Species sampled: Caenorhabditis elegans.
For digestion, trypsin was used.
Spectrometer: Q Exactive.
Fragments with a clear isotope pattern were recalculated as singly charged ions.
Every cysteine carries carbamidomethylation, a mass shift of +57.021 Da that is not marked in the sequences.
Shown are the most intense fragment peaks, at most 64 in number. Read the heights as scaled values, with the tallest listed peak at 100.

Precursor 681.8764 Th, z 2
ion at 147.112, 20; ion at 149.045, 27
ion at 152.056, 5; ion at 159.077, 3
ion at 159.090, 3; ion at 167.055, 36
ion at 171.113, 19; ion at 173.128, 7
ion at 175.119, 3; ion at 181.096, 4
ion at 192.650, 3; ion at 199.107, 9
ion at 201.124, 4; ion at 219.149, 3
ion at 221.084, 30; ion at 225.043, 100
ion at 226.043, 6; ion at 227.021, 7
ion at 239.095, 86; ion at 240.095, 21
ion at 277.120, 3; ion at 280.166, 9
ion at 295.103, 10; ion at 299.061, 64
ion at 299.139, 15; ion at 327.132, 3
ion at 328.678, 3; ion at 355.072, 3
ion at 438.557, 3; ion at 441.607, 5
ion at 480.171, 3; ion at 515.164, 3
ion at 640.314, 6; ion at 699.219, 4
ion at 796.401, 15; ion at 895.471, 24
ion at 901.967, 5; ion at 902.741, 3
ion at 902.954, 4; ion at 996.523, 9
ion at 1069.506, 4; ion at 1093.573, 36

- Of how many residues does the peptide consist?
  13 amino acid residues.

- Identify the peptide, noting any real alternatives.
  LGVPTVGVFTNMK
Confidence: very high
Not ruled out: none

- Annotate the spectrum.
  147.11 → y1
640.31 → y5
796.40 → y7
895.47 → y8
996.52 → y9
1093.57 → y10
171.11 → b2

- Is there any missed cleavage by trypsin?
  No.